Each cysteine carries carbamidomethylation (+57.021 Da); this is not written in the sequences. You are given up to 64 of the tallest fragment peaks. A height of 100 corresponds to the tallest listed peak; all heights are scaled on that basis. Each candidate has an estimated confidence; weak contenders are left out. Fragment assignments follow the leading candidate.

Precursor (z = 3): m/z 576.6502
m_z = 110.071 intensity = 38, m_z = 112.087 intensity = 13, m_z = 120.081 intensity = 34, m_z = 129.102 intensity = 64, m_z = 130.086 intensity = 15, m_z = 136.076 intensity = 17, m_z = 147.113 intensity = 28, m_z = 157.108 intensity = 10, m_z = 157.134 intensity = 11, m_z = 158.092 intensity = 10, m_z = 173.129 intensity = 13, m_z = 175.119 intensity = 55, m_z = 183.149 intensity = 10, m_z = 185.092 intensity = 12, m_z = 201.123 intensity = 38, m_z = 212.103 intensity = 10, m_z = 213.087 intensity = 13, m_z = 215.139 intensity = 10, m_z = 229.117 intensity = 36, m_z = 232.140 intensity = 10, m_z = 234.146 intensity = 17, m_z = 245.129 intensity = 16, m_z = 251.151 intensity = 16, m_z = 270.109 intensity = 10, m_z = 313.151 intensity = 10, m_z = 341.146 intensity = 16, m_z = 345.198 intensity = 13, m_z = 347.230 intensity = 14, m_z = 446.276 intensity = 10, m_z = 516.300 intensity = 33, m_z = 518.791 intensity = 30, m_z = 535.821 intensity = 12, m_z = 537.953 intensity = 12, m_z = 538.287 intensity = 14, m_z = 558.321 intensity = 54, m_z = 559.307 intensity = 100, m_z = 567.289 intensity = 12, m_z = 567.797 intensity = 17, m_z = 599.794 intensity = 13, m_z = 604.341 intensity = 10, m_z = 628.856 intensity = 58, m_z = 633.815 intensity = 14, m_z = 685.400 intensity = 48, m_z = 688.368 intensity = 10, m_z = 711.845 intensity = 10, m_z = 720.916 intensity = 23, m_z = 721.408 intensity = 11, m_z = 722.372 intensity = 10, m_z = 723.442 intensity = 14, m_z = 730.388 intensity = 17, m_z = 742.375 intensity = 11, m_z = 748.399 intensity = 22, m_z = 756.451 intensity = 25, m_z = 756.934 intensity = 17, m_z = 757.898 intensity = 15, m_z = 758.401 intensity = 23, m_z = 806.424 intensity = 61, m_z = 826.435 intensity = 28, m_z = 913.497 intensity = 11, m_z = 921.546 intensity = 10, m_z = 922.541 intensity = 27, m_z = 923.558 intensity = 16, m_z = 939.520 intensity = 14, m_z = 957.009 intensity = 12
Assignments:
imm. R-17 112.087
y1-18 157.108
y1-17 158.092
y1 175.119
b3-18 270.109
b4-18 341.146
y9^2 535.821
y11^2 628.856
y12^2 685.400
y6 688.368
y13^2 720.916
Leading candidate: ESAALADRLIQGQVTR (confidence 90%)
Modified residues: none
Chemical formula: C72H126N24O25
Calculated monoisotopic mass: 1726.9326 Da
Error: -2.2 ppm
Intensity explained: 19%
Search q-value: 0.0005
Observed mass: 1726.929 Da
Residues whose order the peaks leave open: E1-A3, A6-D7, R8-I10, Q11-T15

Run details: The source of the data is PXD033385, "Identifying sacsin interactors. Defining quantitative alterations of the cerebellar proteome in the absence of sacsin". The study covers Homo sapiens and Mus musculus. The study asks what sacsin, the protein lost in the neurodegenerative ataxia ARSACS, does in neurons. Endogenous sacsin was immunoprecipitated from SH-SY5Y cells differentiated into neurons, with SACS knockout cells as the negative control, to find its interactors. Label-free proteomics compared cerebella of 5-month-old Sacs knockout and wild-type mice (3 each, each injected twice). Sample conditions: strain: C57BL/6; material: cerebellum; genotype: wild type; extract: whole tissue lysate (8 M urea); method: Orbitrap Exploris 480. Cleavage enzyme: trypsin. Precursors were fragmented using HCD.